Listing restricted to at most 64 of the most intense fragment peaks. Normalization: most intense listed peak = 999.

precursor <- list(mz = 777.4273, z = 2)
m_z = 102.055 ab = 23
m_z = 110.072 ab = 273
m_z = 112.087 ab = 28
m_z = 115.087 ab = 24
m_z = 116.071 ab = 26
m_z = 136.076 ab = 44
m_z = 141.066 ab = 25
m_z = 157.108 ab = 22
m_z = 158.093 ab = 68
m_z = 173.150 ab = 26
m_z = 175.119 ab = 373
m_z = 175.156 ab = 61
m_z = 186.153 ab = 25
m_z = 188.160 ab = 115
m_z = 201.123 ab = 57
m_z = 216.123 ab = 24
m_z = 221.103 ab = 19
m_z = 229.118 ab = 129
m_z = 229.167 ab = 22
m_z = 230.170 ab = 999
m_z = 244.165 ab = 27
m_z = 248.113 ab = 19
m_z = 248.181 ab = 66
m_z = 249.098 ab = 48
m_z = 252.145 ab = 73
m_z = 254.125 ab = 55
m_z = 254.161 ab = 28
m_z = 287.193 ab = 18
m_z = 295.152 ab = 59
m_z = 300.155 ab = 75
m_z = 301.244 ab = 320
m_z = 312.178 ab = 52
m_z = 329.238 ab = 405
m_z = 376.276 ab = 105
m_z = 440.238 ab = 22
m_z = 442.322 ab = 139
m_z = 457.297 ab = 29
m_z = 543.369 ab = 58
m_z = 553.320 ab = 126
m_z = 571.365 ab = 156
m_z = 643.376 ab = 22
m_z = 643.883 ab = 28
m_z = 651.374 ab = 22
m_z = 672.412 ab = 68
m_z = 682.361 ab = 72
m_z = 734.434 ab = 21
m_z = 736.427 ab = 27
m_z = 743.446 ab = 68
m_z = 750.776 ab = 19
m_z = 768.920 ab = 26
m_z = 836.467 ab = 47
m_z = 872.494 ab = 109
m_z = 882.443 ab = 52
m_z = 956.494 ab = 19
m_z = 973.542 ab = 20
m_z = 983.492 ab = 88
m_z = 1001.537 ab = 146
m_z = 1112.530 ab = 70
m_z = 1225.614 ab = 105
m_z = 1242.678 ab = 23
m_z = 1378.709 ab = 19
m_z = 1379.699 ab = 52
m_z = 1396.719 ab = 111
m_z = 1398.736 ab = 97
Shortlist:
1. [TMT6plex]-VLETAEEIQHR - high, 99%
Calculated monoisotopic mass: 1552.8412 Da | Intensity explained: 71% | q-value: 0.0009 | Protein: Spectrin alpha chain, erythrocytic 1 (Spta1, P08032) | Position in protein: 16-26 | Protein's organism: Mus musculus | Precursor neutral mass: 1552.840 Da | Order taken from the database: none
Peak identities:
- 230.170: intact tag
- 329.238: b1
- 175.119: y1
- 301.244: a1
- 110.072: Imm-H
- 571.365: b3
- 1001.537: b7
- 442.322: b2
- 553.320: y4
- 872.494: b6
- 1225.614: y10
- 983.492: y8
- 682.361: y5
- 1112.530: y9
- 672.412: b4
- 158.093: y1-17
- 743.446: b5
- 295.152: y2-17
- 543.369: a3
- 312.178: y2
- 882.443: y7
- 112.087: Imm-R-17
- 768.920: precursor-17^2
- 102.055: Imm-E
- 1242.678: b9
- 440.238: y3
- 157.108: y1-18
- 973.542: a7

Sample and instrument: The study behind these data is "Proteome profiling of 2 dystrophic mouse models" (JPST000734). Taxonomy: Mus musculus. Sample details: strain: C57BL/6 background; material: tibialis anterior muscle; health: mixed: healthy and Duchenne muscular dystrophy models; multiplexed genotypes: wild type, mdx, mdx52 (3 mice each); fraction: IEF fraction 68. Digestion was done with trypsin. Precursors were fragmented using HCD; instrument: Q Exactive.